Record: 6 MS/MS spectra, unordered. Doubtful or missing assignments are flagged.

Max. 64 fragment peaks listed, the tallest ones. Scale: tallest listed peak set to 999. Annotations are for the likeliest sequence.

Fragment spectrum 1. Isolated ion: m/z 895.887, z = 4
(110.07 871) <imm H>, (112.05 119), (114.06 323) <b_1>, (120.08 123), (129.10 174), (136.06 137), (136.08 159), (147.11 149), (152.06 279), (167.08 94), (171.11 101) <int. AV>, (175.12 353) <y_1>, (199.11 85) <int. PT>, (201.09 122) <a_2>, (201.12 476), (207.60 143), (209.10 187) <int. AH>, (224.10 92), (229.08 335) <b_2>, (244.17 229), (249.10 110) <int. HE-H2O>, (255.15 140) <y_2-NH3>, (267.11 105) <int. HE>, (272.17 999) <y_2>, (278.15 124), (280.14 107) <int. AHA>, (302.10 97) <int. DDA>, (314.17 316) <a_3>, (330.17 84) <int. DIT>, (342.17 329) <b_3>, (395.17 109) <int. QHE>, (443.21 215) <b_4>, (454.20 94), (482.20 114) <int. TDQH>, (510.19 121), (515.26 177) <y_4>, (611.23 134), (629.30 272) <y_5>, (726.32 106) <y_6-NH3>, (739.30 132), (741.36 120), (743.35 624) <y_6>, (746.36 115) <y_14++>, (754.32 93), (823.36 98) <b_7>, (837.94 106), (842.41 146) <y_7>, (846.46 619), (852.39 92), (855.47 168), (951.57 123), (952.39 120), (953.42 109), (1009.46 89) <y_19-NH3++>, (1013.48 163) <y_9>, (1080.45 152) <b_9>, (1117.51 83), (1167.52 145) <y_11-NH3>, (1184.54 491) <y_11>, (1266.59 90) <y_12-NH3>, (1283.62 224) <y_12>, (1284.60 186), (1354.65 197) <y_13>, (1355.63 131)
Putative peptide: (ac)-ADITDQHEQTS(ph)PTELDDAHAVGNGNVNNNEPR (80%); (ac)-ADITDQHEQTSPT(ph)ELDDAHAVGNGNVNNNEPR (10%); (ac)-ADITDQHEQT(ph)SPTELDDAHAVGNGNVNNNEPR (10%)
Same sequence; the site is what is uncertain.

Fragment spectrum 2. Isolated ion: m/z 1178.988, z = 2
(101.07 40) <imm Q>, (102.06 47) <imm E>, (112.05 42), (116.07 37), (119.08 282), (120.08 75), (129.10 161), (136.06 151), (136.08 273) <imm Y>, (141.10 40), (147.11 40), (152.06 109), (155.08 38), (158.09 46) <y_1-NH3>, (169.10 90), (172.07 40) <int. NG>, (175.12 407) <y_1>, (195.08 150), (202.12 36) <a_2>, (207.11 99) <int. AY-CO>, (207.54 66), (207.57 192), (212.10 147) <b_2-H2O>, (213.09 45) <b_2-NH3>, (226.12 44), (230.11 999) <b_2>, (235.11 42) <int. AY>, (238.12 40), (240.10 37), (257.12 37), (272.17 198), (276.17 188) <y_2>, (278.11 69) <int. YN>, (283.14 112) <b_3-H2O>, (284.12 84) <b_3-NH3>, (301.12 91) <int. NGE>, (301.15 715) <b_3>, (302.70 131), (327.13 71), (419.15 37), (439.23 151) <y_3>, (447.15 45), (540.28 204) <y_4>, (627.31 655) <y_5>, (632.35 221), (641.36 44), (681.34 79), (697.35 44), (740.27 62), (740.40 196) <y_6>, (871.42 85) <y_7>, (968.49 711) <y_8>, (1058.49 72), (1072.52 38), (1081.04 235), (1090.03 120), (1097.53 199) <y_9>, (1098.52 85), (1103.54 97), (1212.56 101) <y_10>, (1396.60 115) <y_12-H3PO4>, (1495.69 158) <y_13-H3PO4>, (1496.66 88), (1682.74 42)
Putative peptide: TQAYNGEVS(ph)DDEPMLSTYTR (99%)
Modifications: phosphorylation on S9
Elemental formula: C95H146N25O41PS
Monoisotopic mass: 2355.9566 Da
Stretches of unproven order: T1-Q2, Y4-D10

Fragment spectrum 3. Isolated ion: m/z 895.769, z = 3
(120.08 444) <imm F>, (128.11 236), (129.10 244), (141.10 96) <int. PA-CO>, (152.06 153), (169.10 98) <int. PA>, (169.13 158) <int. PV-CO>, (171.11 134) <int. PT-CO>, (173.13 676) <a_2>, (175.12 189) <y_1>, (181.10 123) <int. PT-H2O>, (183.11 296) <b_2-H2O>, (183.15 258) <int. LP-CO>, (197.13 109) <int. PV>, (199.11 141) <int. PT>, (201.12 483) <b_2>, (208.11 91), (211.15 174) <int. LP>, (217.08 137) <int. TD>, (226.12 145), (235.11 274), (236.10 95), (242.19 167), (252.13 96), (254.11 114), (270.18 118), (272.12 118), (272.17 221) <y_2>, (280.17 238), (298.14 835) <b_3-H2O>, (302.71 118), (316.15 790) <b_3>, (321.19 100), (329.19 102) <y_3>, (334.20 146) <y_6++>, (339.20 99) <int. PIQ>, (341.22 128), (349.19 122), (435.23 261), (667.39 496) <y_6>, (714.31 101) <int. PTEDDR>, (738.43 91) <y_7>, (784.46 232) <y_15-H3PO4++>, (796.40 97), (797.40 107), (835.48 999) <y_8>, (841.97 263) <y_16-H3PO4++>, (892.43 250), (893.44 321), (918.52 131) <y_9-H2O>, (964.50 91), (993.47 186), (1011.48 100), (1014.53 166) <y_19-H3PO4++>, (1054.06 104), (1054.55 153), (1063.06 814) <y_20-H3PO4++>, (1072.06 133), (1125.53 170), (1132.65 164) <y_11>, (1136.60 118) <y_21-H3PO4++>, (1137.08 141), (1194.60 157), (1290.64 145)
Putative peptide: VTDFPTEDDRPS(ph)LPVTPAPIQGPR (60%); VTDFPTEDDRPSLPVT(ph)PAPIQGPR (40%)
Same sequence; the site is what is uncertain.

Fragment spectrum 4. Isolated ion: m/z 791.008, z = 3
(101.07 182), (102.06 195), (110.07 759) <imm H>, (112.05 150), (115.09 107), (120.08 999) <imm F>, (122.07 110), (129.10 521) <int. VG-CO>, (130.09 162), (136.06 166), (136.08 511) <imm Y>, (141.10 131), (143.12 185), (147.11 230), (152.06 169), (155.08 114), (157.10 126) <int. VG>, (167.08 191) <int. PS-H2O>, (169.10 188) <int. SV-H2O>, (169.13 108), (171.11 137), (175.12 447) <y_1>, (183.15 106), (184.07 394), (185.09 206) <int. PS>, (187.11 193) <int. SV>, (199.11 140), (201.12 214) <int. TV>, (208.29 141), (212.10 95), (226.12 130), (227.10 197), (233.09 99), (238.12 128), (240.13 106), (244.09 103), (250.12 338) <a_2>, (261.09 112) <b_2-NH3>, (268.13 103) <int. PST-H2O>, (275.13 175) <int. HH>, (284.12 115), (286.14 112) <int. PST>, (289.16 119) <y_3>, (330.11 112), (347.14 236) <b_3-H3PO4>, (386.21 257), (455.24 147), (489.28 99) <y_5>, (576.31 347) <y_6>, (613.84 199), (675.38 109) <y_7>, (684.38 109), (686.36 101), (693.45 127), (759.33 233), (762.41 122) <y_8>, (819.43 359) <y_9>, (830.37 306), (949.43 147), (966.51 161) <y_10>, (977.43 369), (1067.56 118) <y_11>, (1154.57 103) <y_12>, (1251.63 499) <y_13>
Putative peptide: NYS(ph)NATDHHPSTFGSVSTVGGR (65%); NYSNAT(ph)DHHPSTFGSVSTVGGR (30%)
Same sequence; the site is what is uncertain.

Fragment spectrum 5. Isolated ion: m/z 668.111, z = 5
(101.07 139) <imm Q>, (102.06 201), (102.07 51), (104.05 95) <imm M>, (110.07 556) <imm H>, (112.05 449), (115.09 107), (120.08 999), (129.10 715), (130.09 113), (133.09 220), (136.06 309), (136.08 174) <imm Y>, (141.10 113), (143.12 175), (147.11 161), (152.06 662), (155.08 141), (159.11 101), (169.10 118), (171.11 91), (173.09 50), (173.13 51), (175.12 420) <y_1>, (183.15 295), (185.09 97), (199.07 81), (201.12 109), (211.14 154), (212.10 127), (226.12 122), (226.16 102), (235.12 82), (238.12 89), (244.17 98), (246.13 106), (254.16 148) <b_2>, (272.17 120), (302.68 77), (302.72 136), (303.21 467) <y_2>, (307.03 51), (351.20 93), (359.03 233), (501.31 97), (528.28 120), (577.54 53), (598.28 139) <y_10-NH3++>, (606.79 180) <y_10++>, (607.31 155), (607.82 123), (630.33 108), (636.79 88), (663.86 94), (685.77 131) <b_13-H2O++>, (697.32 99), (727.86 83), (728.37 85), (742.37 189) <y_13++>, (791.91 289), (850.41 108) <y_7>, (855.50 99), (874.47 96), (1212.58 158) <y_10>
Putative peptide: RPNS(ph)TGHGPDGMTPGTPLSALPHQGYPDDKR (30%); RPNST(ph)GHGPDGMTPGTPLSALPHQGYPDDKR (15%); RPNSTGHGPDGMT(ph)PGTPLSALPHQGYPDDKR (10%)
Same sequence; the site is what is uncertain.

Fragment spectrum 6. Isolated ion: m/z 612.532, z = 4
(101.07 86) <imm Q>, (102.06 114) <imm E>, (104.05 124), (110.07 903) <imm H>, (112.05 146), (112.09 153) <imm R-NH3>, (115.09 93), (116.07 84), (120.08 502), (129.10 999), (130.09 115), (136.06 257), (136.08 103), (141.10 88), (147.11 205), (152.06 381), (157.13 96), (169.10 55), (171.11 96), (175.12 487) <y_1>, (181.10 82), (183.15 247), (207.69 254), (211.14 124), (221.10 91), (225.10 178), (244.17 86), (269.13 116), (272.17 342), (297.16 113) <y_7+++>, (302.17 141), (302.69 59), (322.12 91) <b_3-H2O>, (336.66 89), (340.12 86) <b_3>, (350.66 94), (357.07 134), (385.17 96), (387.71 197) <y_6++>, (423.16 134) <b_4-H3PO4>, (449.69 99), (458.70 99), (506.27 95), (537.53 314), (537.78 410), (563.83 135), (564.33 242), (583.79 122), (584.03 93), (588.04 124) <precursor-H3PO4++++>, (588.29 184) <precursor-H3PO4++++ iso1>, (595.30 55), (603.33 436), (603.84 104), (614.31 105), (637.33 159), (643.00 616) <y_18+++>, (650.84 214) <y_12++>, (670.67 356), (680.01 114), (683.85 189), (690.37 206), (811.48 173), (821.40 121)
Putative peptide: DSHT(ph)PTSANRPGLGSDRVEQSR (75%); DSHTPTS(ph)ANRPGLGSDRVEQSR (5%); DSHTPT(ph)SANRPGLGSDRVEQSR (5%)
Same sequence; the site is what is uncertain.

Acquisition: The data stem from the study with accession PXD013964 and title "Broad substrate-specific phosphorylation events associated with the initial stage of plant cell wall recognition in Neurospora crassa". The sample analysed here came from Neurospora crassa. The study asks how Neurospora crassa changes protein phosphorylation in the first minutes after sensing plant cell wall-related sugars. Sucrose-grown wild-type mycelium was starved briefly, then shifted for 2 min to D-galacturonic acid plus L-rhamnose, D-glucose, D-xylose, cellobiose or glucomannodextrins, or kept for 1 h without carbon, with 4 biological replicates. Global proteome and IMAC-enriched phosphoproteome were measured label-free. The enzyme used for digestion was trypsin. Source instrument: Q Exactive.